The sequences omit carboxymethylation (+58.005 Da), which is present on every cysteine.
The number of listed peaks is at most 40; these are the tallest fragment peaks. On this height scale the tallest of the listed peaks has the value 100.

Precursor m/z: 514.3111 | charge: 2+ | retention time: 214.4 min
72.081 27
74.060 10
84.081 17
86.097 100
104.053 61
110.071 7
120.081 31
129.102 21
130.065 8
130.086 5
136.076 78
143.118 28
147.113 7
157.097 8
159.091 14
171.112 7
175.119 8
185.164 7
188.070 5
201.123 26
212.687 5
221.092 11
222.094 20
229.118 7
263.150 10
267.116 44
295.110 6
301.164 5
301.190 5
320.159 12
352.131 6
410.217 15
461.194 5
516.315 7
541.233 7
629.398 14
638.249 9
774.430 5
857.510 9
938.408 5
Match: GLDLLEIVR (0.65)
Annotation: 72.081 is imm(V) | 86.097 is imm(L/I) | 143.118 is a2 | 171.112 is b2 | 175.119 is y1 | 516.315 is y4 | 629.398 is y5 | 857.510 is y7

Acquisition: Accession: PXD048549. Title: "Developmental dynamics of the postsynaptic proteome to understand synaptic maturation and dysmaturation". Organisms in this study: Callithrix jacchus and Mus musculus. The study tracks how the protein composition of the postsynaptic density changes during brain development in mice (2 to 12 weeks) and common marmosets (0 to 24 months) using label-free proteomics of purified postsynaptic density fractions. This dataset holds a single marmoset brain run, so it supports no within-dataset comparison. Protease used: trypsin. Fragmentation: HCD; instrument: Q Exactive HF-X.